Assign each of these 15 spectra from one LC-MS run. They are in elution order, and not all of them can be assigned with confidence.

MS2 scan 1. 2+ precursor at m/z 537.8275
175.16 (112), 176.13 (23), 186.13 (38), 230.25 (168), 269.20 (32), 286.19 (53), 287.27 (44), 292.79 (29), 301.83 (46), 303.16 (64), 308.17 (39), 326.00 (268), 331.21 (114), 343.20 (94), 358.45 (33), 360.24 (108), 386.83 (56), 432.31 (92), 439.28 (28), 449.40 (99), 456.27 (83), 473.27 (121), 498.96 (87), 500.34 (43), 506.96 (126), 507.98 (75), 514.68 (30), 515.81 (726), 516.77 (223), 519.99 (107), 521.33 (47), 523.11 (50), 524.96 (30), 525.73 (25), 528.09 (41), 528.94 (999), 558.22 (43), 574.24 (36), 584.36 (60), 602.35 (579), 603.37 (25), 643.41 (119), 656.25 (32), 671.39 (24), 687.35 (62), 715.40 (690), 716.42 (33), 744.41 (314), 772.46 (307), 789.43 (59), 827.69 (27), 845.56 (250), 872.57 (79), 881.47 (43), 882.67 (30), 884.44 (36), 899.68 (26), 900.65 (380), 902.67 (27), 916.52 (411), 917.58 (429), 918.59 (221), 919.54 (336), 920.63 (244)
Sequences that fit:
- (tmt)-TTK(ac)LGQR | 99%
Formula: C43[13C]4H84N13[15N]O14; Error: +0.8 ppm; Share of listed intensity explained: 47%; Cleavages seen: 6 of 6; Protein: Bromodomain-containing protein 4 (BRD4, O60885); Organism: Homo sapiens; Measured neutral mass: 1073.640 Da
Matched peaks: 528.94 [precursor-H2O^2], 715.40 [b4], 602.35 [b3], 900.65 [b6], 744.41 [y6], 772.46 [b5], 473.27 [y4], 643.41 [y5], 331.21 [b1], 175.16 [y1], 360.24 [y3], 343.20 [y3-NH3], 432.31 [b2], 456.27 [y4-NH3], 872.57 [a6], 584.36 [b3-H2O], 286.19 [y2-NH3], 716.42 [b4 isotope], 603.37 [b3 isotope]

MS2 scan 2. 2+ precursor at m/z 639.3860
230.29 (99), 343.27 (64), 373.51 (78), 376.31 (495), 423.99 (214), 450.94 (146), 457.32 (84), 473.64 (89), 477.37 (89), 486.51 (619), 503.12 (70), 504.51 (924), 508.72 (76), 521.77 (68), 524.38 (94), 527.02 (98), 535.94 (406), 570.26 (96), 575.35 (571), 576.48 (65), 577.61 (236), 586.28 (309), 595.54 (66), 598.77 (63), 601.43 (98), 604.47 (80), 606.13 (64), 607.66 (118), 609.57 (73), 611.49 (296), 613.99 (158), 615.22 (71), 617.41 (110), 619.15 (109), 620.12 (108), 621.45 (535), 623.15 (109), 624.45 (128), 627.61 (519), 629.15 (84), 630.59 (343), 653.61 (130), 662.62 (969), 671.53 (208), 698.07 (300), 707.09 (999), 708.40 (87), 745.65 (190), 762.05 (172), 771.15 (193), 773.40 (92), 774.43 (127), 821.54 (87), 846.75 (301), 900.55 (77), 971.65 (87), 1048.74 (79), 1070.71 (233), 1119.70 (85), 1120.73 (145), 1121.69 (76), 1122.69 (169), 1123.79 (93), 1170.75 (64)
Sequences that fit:
- (tmt)-LNIANM(ox)K(tmt) | 50%
- (tmt)-GK(ac)LMNSK(tmt) | 10%
Measured neutral mass: 1276.757 Da
Matched peaks for the leading candidate: 376.31 [y1], 630.59 [precursor-H2O^2], 624.45 [b4-NH3], 570.26 [b3], 708.40 [y4], 821.54 [y5], 457.32 [b2], 343.27 [b1]

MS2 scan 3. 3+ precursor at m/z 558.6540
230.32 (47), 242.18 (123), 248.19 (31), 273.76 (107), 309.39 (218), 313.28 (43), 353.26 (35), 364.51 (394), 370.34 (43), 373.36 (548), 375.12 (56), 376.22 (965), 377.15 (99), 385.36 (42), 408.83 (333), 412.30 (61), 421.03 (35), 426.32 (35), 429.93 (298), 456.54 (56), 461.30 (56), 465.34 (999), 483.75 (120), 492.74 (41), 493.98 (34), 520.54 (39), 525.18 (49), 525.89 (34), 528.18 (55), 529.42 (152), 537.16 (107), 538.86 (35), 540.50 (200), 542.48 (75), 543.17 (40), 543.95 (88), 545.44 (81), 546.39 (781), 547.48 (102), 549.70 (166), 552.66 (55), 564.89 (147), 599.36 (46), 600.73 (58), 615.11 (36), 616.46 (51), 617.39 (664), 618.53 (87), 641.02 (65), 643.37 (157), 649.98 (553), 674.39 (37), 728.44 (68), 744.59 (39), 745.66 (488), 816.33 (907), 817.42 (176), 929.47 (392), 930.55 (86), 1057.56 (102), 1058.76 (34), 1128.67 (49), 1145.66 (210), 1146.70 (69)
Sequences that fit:
- (tmt)-AEEDAALQAK(ac)K(tmt) | 99%
Formula: C67[13C]8H126N16[15N]2O24; Error: +0.0 ppm; Share of listed intensity explained: 74%; Cleavages seen: 7 of 10; Protein: Treacle protein (TCOF1, Q13428); Organism: Homo sapiens; Measured neutral mass: 1672.940 Da
Matched peaks: 465.34 [b7^2 or y6^2], 376.22 [y1], 816.33 [b6], 546.39 [y2], 617.39 [y3], 649.98 [b10^2], 373.36 [b5^2], 745.66 [y4], 929.47 [b7], 408.83 [b6^2], 429.93 [y5^2], 309.39 [y3^2], 817.42 [b6 isotope], 529.42 [b8^2], 564.89 [b9^2], 273.76 [y2^2], 1057.56 [b8], 547.48 [y2 isotope], 377.15 [y1 isotope], 618.53 [y3 isotope], 930.55 [b7 isotope], 728.44 [y4-NH3], 412.30 [b2-H2O], 1128.67 [b9], 599.36 [y3-H2O], 674.39 [b4]

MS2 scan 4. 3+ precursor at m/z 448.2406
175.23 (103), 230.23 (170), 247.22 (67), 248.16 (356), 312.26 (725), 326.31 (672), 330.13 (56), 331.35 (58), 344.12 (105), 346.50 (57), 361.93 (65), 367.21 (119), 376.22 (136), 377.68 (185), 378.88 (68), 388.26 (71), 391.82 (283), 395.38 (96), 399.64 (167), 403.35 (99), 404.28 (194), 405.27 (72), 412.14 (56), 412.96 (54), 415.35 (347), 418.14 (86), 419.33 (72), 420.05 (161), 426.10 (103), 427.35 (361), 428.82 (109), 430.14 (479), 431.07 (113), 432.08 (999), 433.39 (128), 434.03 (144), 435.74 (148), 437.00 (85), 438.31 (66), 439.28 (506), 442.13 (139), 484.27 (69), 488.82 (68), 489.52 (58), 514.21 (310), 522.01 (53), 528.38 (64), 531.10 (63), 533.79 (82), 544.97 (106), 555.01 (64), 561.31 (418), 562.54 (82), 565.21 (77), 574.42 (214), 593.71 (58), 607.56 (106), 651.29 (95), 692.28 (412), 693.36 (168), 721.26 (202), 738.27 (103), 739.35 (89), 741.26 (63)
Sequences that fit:
- (tmt)-HFHMIC(cam)IR | 95%
Formula: C57[13C]4H96N17[15N]O12S2; Error: -0.1 ppm; Share of listed intensity explained: 37%; Cleavages seen: 6 of 7; Protein: MRG/MORF4L-binding protein (MRGBP, Q9NV56); Organism: Homo sapiens; Measured neutral mass: 1341.700 Da
Matched peaks: 326.31 [b3^2 or y7^3], 439.28 [b5-H2O^2], 430.14 [y3-H2O], 561.31 [y4], 692.28 [y5], 415.35 [y6^2], 514.21 [b2], 391.82 [b4^2], 693.36 [y5 isotope], 367.21 [b1], 431.07 [y3-H2O isotope], 175.23 [y1], 651.29 [b3], 488.82 [y7^2], 528.38 [b6^2]

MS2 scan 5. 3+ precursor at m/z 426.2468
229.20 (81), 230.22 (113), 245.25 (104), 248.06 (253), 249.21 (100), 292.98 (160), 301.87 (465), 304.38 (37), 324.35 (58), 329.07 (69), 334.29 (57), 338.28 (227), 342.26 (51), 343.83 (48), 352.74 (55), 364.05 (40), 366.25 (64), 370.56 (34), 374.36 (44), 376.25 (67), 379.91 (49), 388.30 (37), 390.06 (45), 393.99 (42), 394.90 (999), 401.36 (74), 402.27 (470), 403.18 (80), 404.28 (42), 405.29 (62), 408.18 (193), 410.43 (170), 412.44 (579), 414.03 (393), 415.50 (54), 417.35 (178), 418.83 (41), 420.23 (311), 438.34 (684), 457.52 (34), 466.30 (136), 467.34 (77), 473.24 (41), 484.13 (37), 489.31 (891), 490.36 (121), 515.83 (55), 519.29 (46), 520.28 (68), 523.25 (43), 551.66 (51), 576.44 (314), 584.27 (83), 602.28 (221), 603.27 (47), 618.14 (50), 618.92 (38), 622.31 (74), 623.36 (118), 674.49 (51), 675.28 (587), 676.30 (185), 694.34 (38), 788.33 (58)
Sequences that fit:
- (tmt)-ASMGVLSGK(ac)R | 99%
Formula: C51[13C]4H98N15[15N]O16S; Error: +1.1 ppm; Share of listed intensity explained: 58%; Cleavages seen: 6 of 9; Protein: TP53-binding protein 1 (TP53BP1, Q12888); Organism: Homo sapiens; Measured neutral mass: 1275.719 Da
Matched peaks: 394.90 [b6^2], 489.31 [y4], 438.34 [b7^2], 675.28 [b5], 402.27 [y3], 301.87 [y5^2], 576.44 [b4], 420.23 [precursor-H2O^3], 338.28 [b5^2], 602.28 [y5], 676.30 [b5 isotope], 490.36 [y4 isotope], 245.25 [y4^2], 403.18 [y3 isotope], 788.33 [b6], 379.91 [y7^2], 603.27 [y5 isotope], 519.29 [b3], 388.30 [b2]

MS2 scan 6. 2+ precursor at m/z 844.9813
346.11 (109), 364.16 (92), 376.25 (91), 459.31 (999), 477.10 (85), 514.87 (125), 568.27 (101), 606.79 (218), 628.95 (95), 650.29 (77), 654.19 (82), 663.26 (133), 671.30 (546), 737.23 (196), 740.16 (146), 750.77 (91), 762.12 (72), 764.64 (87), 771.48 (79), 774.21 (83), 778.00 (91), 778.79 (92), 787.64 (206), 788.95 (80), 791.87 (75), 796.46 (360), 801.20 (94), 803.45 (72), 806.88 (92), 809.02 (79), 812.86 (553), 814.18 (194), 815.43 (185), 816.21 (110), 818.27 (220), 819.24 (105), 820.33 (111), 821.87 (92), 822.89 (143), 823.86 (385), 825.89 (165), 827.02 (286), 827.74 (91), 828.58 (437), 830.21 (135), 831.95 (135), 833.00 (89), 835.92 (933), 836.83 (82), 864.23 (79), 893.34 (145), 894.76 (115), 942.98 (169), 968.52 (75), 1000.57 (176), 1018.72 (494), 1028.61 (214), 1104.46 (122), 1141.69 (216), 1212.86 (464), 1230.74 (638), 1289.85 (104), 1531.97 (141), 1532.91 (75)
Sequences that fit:
- (tmt)-SGYLAGDK(ac)LLPQR | 90%
Formula: C73[13C]4H126N19[15N]O22; Error: +1.2 ppm; Share of listed intensity explained: 15%; Cleavages seen: 4 of 12; Protein: Moesin (MSN, P26038); Organism: Homo sapiens; Measured neutral mass: 1687.948 Da
Matched peaks: 835.92 [precursor-H2O^2], 796.46 [y6], 893.34 [b7], 346.11 [a2], 1289.85 [b10], 650.29 [b4], 968.52 [y8]

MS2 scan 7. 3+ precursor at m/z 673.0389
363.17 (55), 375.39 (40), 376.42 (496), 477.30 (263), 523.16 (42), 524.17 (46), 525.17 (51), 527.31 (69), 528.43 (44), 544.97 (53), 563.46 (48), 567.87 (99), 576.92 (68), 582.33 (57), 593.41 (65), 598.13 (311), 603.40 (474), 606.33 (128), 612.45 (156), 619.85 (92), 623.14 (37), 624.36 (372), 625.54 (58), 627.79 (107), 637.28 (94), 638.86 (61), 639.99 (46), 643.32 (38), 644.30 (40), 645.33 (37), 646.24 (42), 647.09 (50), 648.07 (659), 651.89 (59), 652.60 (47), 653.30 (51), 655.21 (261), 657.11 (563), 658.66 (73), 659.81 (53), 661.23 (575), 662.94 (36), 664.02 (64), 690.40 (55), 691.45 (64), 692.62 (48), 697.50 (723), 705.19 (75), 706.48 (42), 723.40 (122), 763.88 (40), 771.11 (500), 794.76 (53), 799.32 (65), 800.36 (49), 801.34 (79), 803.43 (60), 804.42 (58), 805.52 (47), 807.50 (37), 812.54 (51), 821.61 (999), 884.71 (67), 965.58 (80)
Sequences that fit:
- (tmt)-ANSTDYGLTAAVFTK(tmt) | 90%
Formula: C85[13C]8H147N19[15N]2O28; Error: +0.8 ppm; Share of listed intensity explained: 54%; Cleavages seen: 5 of 14; Protein: Retinaldehyde dehydrogenase 3 (ALDH1A3, P47895); Organism: Homo sapiens; Measured neutral mass: 2016.095 Da
Matched peaks: 821.61 [b14^2], 697.50 [b12^2], 648.07 [b11^2], 771.11 [b13^2], 376.42 [y1], 603.40 [b4 or b10-H2O^2], 624.36 [y3], 477.30 [y2], 612.45 [b10^2], 606.33 [y3-H2O], 723.40 [y4], 567.87 [b9-H2O^2], 625.54 [y3 isotope]

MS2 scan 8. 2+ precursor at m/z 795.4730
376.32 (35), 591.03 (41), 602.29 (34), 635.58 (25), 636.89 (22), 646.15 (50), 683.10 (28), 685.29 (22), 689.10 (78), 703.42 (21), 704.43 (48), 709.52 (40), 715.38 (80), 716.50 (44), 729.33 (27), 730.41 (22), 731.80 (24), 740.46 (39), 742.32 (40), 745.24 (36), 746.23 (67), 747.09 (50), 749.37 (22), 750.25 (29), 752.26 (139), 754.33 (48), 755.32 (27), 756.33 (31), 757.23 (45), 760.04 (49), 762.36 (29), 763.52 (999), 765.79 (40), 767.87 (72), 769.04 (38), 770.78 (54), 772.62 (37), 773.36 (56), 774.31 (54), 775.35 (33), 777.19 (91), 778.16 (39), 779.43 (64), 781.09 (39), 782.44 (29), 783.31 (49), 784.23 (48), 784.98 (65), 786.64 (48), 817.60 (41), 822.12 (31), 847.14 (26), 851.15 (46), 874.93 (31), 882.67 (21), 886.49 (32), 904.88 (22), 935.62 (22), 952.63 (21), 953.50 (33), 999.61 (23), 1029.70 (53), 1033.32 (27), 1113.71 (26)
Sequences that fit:
- (tmt)-TIFIISM(ox)YK(tmt) | 90%
Formula: C70[13C]8H126N12[15N]2O18S; Error: +0.6 ppm; Share of listed intensity explained: 7%; Cleavages seen: 4 of 8; Protein: Interleukin-18 (IL18, Q14116); Organism: Homo sapiens; Measured neutral mass: 1588.931 Da
Matched peaks: 773.36 [y4], 704.43 [b4], 817.60 [b5], 376.32 [y1], 756.33 [y4-NH3], 999.61 [y6]

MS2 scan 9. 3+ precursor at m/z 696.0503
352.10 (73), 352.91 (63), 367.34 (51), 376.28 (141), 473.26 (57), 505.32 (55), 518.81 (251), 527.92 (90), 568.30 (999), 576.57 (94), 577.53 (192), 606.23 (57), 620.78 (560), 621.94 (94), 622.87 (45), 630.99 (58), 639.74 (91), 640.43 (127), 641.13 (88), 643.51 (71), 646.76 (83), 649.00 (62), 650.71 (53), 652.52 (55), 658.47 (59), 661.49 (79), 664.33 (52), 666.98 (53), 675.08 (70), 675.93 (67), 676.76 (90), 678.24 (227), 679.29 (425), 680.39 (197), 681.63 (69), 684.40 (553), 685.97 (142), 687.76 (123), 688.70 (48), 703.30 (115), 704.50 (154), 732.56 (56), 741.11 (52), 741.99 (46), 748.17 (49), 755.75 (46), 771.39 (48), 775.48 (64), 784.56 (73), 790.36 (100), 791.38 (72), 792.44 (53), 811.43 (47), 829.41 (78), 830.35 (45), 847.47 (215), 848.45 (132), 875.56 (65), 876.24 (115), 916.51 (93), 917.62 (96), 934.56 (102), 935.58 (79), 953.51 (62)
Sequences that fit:
- (tmt)-TLMMFVTVSGSPTEK(tmt) | 99%
Formula: C87[13C]8H158N18[15N]2O27S2; Error: +1.7 ppm; Share of listed intensity explained: 33%; Cleavages seen: 7 of 14; Protein: LRP chaperone MESD (MESD, Q14696); Organism: Homo sapiens; Measured neutral mass: 2085.129 Da
Matched peaks: 568.30 [y9^2], 620.78 [b9^2], 847.47 [y6], 376.28 [y1], 848.45 [y6 isotope], 703.30 [y4], 934.56 [y7 or b6-H2O], 790.36 [y5], 829.41 [y6-H2O], 606.23 [y3], 505.32 [y2], 830.35 [y6-H2O isotope]

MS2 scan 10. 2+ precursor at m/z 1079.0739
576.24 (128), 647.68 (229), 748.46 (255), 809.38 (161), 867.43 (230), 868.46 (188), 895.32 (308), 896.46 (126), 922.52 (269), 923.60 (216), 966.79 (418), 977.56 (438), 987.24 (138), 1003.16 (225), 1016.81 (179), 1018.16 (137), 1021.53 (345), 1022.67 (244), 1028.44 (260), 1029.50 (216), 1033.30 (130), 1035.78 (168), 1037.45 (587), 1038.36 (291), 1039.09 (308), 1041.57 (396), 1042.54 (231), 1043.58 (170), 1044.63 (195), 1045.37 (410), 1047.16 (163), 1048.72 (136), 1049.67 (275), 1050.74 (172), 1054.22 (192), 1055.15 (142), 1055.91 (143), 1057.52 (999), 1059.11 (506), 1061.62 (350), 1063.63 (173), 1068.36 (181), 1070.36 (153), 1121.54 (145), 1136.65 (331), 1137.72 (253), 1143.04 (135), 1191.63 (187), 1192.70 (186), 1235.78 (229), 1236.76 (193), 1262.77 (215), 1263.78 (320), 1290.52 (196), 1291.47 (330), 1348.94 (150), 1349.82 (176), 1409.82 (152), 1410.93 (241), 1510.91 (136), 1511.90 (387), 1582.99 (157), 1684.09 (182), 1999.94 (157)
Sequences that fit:
- (tmt)-GSTTATFAAVVLYVENER | 99%
Formula: C93[13C]4H154N23[15N]O31; Error: +0.7 ppm; Share of listed intensity explained: 35%; Cleavages seen: 10 of 17; Protein: Glucose-6-phosphate 1-dehydrogenase (G6PD, P11413); Organism: Homo sapiens; Measured neutral mass: 2156.133 Da
Matched peaks: 1037.45 [b9], 1511.90 [b13], 1021.53 [y8], 1136.65 [b10], 895.32 [b7], 1038.36 [b9 isotope], 922.52 [y7], 748.46 [b6], 1137.72 [b10 isotope], 1022.67 [y8 isotope], 867.43 [a7], 1235.78 [b11], 1262.77 [y11], 1236.76 [b11 isotope], 1191.63 [y10], 809.38 [y6], 1582.99 [a14], 1070.36 [precursor-H2O^2], 1409.82 [y12], 1348.94 [b12], 1510.91 [y13], 576.24 [b4], 896.46 [b7 isotope]

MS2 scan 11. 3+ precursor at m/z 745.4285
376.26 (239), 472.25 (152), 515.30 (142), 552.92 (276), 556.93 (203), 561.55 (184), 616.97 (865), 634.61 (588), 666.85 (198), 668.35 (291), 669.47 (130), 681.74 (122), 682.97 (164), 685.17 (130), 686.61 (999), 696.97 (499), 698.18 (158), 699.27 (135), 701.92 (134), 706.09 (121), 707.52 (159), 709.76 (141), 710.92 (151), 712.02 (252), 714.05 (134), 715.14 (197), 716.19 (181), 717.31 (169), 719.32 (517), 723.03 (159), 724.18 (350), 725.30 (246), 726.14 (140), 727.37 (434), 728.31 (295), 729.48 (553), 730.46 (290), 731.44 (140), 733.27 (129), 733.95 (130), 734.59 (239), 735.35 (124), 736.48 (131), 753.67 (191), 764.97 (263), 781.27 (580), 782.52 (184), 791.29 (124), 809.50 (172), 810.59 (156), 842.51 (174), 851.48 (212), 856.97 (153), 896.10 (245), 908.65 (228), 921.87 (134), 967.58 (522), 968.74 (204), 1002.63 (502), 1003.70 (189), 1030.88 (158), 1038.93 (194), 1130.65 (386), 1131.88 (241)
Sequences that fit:
- (tmt)-ELPVLWHQC(cam)LLTLVQR | 99%
Formula: C100[13C]4H169N26[15N]O25S; Error: +1.3 ppm; Share of listed intensity explained: 40%; Cleavages seen: 10 of 15; Protein: Bystin (BYSL, Q13895); Organism: Homo sapiens; Measured neutral mass: 2233.264 Da
Matched peaks: 616.97 [b8^2], 634.61 [y10^2], 729.48 [y6], 967.58 [b6], 1002.63 [y8], 696.97 [b9^2], 727.37 [y11^2], 1130.65 [y9], 668.35 [b4], 730.46 [y6 isotope], 552.92 [b7^2], 968.74 [b6 isotope], 753.67 [b10^2], 1003.70 [y8 isotope], 842.51 [y7], 1030.88 [b15^2], 472.25 [b2], 515.30 [y4], 669.47 [b4 isotope]

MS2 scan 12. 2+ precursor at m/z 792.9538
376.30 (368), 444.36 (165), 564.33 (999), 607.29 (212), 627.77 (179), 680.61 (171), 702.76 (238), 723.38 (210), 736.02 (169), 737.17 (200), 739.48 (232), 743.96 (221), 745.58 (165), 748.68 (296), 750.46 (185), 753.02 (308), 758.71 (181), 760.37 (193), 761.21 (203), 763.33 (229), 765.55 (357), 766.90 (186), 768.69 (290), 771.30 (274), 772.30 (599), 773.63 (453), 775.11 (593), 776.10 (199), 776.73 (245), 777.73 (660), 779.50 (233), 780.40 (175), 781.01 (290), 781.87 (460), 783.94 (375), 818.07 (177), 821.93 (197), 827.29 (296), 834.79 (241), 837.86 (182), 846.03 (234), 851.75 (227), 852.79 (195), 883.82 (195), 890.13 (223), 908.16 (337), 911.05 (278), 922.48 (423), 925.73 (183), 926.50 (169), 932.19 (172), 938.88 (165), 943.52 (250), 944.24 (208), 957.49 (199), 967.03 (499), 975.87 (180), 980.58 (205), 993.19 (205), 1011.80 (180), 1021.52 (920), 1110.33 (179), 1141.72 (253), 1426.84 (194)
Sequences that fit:
- (tmt)-TIYWIDYIIR | 90%
Formula: C75[13C]4H118N15[15N]O18; Error: +1.0 ppm; Share of listed intensity explained: 16%; Cleavages seen: 3 of 9; Protein: 2-hydroxyacylsphingosine 1-beta-galactosyltransferase (UGT8, Q16880); Organism: Homo sapiens; Measured neutral mass: 1583.893 Da
Matched peaks: 564.33 [y4], 1021.52 [b6], 783.94 [precursor-H2O^2], 1141.72 [y8], 607.29 [b3], 444.36 [b2]

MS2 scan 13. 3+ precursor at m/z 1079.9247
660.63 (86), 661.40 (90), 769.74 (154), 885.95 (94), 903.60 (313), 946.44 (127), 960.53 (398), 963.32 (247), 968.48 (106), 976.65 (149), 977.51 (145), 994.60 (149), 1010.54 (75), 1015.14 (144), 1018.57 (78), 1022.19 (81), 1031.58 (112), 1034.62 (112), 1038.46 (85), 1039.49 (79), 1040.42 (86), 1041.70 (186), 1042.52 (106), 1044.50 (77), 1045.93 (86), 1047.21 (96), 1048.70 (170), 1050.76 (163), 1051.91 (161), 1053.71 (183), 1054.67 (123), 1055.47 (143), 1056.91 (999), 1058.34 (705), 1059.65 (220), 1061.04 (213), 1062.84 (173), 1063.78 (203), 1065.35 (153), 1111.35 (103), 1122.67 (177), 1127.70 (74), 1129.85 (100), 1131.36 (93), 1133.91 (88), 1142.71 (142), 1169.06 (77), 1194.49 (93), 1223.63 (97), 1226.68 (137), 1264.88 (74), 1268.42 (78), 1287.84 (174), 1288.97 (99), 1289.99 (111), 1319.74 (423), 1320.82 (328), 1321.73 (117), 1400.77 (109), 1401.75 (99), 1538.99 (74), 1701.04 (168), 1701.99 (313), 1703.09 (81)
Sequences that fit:
- (tmt)-NAFVNQPTADLHPNGLPPSYTIILLFR | 90%
Formula: C148[13C]4H234N37[15N]O40; Error: -0.8 ppm; Share of listed intensity explained: 30%; Cleavages seen: 6 of 26; Protein: Collagen alpha-1(XII) chain (COL12A1, Q99715); Organism: Homo sapiens; Measured neutral mass: 3236.752 Da
Matched peaks: 1056.91 [b18^2], 1319.74 [y11], 1320.82 [y11 isotope], 903.60 [b6 or b15^2], 1287.84 [b10], 1701.04 [y15], 769.74 [b12^2], 1400.77 [b11], 1401.75 [b11 isotope], 1288.97 [b10 isotope], 661.40 [b4 or y5], 660.63 [y11^2], 1038.46 [y8]

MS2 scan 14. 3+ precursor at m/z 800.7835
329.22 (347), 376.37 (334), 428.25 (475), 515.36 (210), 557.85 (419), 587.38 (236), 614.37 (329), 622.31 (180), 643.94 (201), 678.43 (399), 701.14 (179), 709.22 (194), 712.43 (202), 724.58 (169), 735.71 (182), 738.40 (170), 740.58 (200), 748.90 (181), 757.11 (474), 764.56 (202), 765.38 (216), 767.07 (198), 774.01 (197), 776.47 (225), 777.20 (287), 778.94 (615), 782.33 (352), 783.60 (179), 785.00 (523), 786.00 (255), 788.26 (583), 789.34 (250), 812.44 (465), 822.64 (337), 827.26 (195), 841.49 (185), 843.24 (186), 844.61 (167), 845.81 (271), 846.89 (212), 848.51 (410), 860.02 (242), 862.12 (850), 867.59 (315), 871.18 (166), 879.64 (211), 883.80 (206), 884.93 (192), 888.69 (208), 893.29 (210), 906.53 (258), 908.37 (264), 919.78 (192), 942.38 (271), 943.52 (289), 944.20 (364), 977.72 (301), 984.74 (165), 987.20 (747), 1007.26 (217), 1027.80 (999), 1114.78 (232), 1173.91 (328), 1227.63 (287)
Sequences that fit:
- (tmt)-DLEK(ac)PFLLPVEAVYSVPGR | 99%
Formula: C110[13C]4H179N24[15N]O31; Error: -0.7 ppm; Share of listed intensity explained: 43%; Cleavages seen: 11 of 18; Protein: Elongation factor Tu, mitochondrial (TUFM, P49411); Organism: Homo sapiens; Measured neutral mass: 2399.329 Da
Matched peaks: 1027.80 [b16-H2O^2], 862.12 [b13^2], 987.20 [b15^2], 428.25 [y4], 812.44 [b12^2], 557.85 [b7^2], 848.51 [y8], 678.43 [y6], 329.22 [y3], 822.64 [y15^2], 614.37 [b8^2], 977.72 [y9], 943.52 [b14^2], 1227.63 [b8], 777.20 [b11^2], 587.38 [b3 or y11^2], 1114.78 [b7], 515.36 [y5], 712.43 [b10^2], 643.94 [y12^2], 774.01 [y14^2]

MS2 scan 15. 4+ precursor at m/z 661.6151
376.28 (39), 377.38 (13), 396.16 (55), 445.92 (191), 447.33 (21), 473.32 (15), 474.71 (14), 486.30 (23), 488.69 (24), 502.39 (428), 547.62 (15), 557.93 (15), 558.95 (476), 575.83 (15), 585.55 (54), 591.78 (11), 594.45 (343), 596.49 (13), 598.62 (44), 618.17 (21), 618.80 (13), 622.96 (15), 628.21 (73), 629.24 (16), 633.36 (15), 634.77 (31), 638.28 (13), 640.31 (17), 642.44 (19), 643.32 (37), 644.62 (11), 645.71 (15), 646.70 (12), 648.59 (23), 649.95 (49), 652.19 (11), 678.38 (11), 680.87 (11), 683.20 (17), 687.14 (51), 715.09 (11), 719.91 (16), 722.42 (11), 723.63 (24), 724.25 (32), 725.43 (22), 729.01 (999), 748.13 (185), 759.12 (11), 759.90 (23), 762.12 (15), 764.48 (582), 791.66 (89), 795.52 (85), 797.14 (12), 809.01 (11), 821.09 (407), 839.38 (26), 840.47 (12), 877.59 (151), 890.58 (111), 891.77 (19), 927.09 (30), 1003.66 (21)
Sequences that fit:
- (tmt)-SVVLYVILAPFDNEQSDLVHR | 90%
Formula: C118[13C]4H192N29[15N]O35; Error: +1.6 ppm; Share of listed intensity explained: 74%; Cleavages seen: 5 of 20; Protein: 26S proteasome non-ATPase regulatory subunit 12 (PSMD12, O00232); Organism: Homo sapiens; Measured neutral mass: 2642.431 Da
Matched peaks: 729.01 [y12^2], 764.48 [y13^2], 558.95 [b8^2], 502.39 [b7^2], 821.09 [y14^2], 594.45 [b9^2], 445.92 [b6^2], 877.59 [y15^2], 890.58 [b6], 791.66 [b5], 927.09 [y16^2], 1003.66 [b7], 891.77 [b6 isotope]

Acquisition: Sample origin: Homo sapiens. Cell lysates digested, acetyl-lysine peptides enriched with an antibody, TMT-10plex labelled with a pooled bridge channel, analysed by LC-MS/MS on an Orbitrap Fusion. Sample details: material: cells; health: high grade serous ovarian cancer; extract: acetyl-lysine peptide enrichment (acetylome); multiplexed conditions: cell line pairs (platinum-sensitive and resistant), carboplatin 8 h, 24 h or vehicle, plus bridge channel. The peptides come from proteins digested with trypsin. Peptides were fragmented with CID and the spectra were recorded on Orbitrap Fusion. The fragment scans are low resolution (about ±0.5 m/z).